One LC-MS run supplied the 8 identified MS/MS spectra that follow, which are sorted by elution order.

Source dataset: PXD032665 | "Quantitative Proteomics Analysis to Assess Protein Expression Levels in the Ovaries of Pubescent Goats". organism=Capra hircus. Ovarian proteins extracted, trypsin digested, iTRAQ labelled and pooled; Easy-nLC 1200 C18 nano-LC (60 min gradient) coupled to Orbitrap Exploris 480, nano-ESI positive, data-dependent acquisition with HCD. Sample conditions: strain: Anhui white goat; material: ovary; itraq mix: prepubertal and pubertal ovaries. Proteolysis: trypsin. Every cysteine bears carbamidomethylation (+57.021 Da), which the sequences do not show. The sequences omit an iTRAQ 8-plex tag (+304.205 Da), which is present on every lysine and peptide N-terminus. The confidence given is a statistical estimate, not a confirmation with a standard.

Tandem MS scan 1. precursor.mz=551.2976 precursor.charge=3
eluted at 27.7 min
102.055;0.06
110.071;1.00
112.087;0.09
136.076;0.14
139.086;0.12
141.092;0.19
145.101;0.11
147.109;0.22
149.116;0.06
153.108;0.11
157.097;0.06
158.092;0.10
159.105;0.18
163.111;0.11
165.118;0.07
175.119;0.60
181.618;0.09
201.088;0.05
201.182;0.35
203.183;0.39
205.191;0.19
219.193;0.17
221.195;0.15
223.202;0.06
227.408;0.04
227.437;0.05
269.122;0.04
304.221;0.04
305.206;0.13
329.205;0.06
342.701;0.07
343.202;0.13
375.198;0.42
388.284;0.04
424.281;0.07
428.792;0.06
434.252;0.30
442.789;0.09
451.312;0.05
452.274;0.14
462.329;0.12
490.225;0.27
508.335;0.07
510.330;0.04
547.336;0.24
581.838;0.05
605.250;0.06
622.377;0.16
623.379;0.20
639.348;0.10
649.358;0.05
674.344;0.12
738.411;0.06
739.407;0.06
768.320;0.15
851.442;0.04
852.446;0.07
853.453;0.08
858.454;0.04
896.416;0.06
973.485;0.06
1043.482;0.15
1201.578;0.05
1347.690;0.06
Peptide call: FKYDDAER (0.99)
PTMs: only the fixed ones
Backbone bonds with an ion: 6 of 7
Ions assigned: 175.119 is y1 | 375.198 is y3 | 490.225 is y4 | 605.250 is y5 | 768.320 is y6 | 452.274 is b1 | 442.789 is b2++ | 581.838 is b4++ | 639.348 is b5++ | 739.407 is b7++ | 158.092 is y1-NH3 | 424.281 is a1 | 102.055 is E immonium | 112.087 is R-NH3 immonium | 136.076 is Y immonium

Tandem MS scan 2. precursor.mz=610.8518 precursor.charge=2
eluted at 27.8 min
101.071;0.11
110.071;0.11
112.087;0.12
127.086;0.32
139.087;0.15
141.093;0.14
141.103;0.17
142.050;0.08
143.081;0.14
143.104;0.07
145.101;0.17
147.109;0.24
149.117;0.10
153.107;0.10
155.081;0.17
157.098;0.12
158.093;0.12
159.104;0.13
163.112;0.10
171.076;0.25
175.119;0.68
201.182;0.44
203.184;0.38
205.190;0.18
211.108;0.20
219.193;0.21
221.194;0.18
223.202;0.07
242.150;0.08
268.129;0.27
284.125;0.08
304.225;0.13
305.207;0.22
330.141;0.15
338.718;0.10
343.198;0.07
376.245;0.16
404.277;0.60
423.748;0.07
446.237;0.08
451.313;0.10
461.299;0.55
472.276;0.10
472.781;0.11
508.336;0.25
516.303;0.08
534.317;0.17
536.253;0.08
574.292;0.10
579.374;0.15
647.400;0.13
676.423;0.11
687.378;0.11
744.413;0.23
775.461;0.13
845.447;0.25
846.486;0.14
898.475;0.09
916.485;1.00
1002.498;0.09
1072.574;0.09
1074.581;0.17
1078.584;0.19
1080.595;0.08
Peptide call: AGTLQVGDR (0.90)
PTMs: only the fixed ones
Backbone bonds with an ion: 5 of 8
Ions assigned: 175.119 is y1 | 446.237 is y4 | 574.292 is y5 | 687.378 is y6 | 845.447 is y8 | 376.245 is b1 | 534.317 is b3 | 647.400 is b4 | 775.461 is b5 | 158.093 is y1-NH3 | 330.141 is y3-NH3 | 516.303 is b3-H2O | 101.071 is Q immonium | 112.087 is R-NH3 immonium

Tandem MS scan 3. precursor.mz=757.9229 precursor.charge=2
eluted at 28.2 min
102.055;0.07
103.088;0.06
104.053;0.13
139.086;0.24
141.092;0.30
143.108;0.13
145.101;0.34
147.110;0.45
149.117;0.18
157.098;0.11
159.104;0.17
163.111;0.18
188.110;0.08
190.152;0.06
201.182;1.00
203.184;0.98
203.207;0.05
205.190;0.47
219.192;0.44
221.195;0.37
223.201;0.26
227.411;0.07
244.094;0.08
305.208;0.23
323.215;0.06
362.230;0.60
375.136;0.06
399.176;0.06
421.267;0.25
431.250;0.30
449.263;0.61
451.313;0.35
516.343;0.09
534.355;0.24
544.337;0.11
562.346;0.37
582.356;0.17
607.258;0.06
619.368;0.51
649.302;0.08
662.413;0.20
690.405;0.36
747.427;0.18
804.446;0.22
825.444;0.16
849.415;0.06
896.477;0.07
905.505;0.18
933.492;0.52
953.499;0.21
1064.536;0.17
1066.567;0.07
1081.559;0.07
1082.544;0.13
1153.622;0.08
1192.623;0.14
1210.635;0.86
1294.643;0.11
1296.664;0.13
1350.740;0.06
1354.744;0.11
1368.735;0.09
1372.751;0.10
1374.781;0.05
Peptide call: GSLGAGGEMK (0.99)
PTMs: only the fixed ones
Backbone bonds with an ion: 9 of 9
Ions assigned: 451.313 is y1 | 582.356 is y2 | 825.444 is y5 | 896.477 is y6 | 953.499 is y7 | 1153.622 is y9 | 362.230 is b1 | 449.263 is b2 | 562.346 is b3 | 619.368 is b4 | 690.405 is b5 | 747.427 is b6 | 804.446 is b7 | 933.492 is b8 | 1064.536 is b9 | 431.250 is b2-H2O | 544.337 is b3-H2O | 421.267 is a2 | 534.355 is a3 | 662.413 is a5 | 244.094 is int. GGE | 102.055 is E immonium | 104.053 is M immonium

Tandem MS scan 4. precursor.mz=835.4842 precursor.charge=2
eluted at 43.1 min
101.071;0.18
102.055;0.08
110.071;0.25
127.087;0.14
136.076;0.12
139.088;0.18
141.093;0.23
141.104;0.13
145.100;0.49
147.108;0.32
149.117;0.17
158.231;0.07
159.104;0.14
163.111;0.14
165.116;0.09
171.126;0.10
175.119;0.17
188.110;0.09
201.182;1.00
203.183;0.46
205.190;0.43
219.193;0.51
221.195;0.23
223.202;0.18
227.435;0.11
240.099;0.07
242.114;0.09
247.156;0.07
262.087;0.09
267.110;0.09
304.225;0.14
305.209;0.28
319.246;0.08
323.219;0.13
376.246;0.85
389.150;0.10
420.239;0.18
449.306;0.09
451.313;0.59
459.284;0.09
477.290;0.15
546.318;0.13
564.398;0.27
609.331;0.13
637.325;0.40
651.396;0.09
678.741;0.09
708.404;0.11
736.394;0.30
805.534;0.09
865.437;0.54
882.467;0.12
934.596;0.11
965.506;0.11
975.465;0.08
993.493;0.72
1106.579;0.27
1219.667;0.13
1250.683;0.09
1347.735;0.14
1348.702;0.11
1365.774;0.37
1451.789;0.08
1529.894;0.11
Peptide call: ATCVEQILK (0.99)
PTMs: only the fixed ones
Backbone bonds with an ion: 8 of 8
Ions assigned: 451.313 is y1 | 564.398 is y2 | 805.534 is y4 | 934.596 is y5 | 376.246 is b1 | 477.290 is b2 | 637.325 is b3 | 736.394 is b4 | 865.437 is b5 | 993.493 is b6 | 1106.579 is b7 | 1219.667 is b8 | 459.284 is b2-H2O | 975.465 is b6-H2O | 449.306 is a2 | 609.331 is a3 | 101.071 is Q immonium | 102.055 is E immonium | 305.209 is intact tag

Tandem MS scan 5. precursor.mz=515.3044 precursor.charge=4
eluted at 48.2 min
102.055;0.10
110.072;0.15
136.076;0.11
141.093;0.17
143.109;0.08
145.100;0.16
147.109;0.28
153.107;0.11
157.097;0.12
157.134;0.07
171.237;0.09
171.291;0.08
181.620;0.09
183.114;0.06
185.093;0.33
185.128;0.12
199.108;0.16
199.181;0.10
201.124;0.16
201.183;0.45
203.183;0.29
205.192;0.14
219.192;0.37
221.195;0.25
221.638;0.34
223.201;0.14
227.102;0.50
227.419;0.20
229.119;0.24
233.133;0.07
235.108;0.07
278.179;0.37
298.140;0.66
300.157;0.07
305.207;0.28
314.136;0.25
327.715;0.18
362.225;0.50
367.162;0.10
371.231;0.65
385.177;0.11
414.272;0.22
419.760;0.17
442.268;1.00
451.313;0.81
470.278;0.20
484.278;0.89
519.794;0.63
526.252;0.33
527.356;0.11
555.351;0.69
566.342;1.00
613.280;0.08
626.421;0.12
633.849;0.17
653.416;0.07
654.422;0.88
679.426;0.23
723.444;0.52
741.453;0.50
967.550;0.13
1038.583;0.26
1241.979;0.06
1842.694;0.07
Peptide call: HLVSPEALDLLDK (0.99)
PTMs: only the fixed ones
Backbone bonds with an ion: 11 of 12
Ions assigned: 451.313 is y1 | 566.342 is y2 | 679.426 is y3 | 442.268 is b1 | 221.638 is b1++ | 555.351 is b2 | 278.179 is b2++ | 654.422 is b3 | 327.715 is b3++ | 741.453 is b4 | 371.231 is b4++ | 419.760 is b5++ | 967.550 is b6 | 484.278 is b6++ | 1038.583 is b7 | 519.794 is b7++ | 633.849 is b9++ | 723.444 is b4-H2O | 362.225 is b4-H2O++ | 414.272 is a1 | 527.356 is a2 | 626.421 is a3 | 157.097 is int. SP-CO | 157.134 is int. AL-CO | 185.093 is int. SP | 185.128 is int. AL | 199.108 is int. PE-CO | 201.124 is int. LD-CO | 227.102 is int. PE | 229.119 is int. LD | 298.140 is int. PEA | 314.136 is int. SPE | 526.252 is int. PEALD | 102.055 is E immonium | 110.072 is H immonium

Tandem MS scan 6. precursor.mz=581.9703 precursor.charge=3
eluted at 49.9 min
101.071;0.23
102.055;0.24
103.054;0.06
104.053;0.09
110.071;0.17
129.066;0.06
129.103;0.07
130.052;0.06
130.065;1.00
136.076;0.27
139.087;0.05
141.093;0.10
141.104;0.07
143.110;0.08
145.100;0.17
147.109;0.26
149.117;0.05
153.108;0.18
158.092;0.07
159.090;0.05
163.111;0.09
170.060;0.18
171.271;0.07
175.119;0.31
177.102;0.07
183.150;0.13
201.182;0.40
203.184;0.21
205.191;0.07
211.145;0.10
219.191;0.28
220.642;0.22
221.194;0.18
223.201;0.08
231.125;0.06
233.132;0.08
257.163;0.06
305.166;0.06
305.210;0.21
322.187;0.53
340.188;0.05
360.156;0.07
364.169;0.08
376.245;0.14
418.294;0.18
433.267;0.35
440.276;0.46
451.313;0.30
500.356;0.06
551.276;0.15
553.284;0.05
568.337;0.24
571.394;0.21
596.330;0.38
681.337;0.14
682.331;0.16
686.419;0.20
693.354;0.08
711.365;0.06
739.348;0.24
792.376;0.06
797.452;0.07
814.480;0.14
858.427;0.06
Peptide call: AGYPLEQPFDFR (0.99)
PTMs: only the fixed ones
Backbone bonds with an ion: 6 of 11
Ions assigned: 175.119 is y1 | 322.187 is y2 | 681.337 is y5 | 376.245 is b1 | 433.267 is b2 | 596.330 is b3 | 158.092 is y1-NH3 | 305.166 is y2-NH3 | 792.376 is y6-NH3 | 568.337 is a3 | 340.188 is int. PLE | 360.156 is int. PFD | 101.071 is Q immonium | 102.055 is E immonium | 136.076 is Y immonium | 305.210 is intact tag

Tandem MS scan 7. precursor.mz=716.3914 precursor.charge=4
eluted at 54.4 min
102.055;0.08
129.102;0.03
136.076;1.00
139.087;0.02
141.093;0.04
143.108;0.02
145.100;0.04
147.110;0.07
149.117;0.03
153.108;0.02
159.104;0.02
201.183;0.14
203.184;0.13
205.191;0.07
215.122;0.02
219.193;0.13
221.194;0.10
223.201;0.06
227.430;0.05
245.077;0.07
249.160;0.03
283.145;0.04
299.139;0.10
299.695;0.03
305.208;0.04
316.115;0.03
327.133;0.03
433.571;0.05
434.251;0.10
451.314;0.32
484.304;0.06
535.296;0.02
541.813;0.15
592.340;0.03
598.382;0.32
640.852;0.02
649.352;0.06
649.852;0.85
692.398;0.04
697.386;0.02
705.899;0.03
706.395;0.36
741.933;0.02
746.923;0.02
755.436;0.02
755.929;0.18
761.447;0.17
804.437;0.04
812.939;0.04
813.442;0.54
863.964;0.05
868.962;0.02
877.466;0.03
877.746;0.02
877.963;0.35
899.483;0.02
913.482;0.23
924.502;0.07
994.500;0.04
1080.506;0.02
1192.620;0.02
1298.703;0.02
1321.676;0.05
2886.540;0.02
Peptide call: ETKDTDIVDEAIYYFK (0.99)
PTMs: only the fixed ones
Backbone bonds with an ion: 15 of 15
Ions assigned: 451.314 is y1 | 598.382 is y2 | 299.695 is y2++ | 761.447 is y3 | 924.502 is y4 | 434.251 is b1 | 535.296 is b2 | 484.304 is b3++ | 541.813 is b4++ | 592.340 is b5++ | 1298.703 is b6 | 649.852 is b6++ | 706.395 is b7++ | 755.929 is b8++ | 813.442 is b9++ | 877.963 is b10++ | 913.482 is b11++ | 640.852 is b6-H2O++ | 697.386 is b7-H2O++ | 746.923 is b8-H2O++ | 804.437 is b9-H2O++ | 868.962 is b10-H2O++ | 245.077 is int. DE | 299.139 is int. YY-CO | 316.115 is int. DEA | 327.133 is int. YY | 102.055 is E immonium | 136.076 is Y immonium

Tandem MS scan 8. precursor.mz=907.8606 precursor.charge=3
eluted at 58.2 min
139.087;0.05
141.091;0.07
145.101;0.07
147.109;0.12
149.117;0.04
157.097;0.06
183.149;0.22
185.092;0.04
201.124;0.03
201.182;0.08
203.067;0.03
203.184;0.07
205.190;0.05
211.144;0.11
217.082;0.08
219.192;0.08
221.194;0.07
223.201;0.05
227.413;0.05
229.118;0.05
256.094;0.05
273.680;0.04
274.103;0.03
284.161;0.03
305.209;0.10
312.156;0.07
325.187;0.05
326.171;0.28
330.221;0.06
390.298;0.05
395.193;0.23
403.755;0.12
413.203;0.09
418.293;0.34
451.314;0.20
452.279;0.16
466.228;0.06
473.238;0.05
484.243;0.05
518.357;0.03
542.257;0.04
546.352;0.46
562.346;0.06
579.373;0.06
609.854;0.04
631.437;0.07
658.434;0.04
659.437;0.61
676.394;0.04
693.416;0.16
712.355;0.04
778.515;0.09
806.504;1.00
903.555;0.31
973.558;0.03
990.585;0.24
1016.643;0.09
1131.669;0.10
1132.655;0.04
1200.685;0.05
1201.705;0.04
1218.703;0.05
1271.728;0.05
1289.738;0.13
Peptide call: IQIFPIDSAIDTISPLNQK (0.99)
PTMs: only the fixed ones
Backbone bonds with an ion: 15 of 18
Ions assigned: 451.314 is y1 | 579.373 is y2 | 693.416 is y3 | 403.755 is y4++ | 452.279 is y5++ | 990.585 is y6 | 418.293 is b1 | 546.352 is b2 | 659.437 is b3 | 806.504 is b4 | 903.555 is b5 | 1016.643 is b6 | 1131.669 is b7 | 1218.703 is b8 | 1289.738 is b9 | 562.346 is y2-NH3 | 676.394 is y3-NH3 | 973.558 is y6-NH3 | 1200.685 is b8-H2O | 1271.728 is b9-H2O | 390.298 is a1 | 518.357 is a2 | 631.437 is a3 | 778.515 is a4 | 157.097 is int. SP-CO | 183.149 is int. PI-CO | 185.092 is int. SP | 201.124 is int. IS | 203.067 is int. DS | 211.144 is int. PI | 217.082 is int. DT | 229.118 is int. ID | 256.094 is int. DSA-H2O | 274.103 is int. DSA | 325.187 is int. PLN | 326.171 is int. PID | 413.203 is int. PIDS | 473.238 is int. FPID | 305.209 is intact tag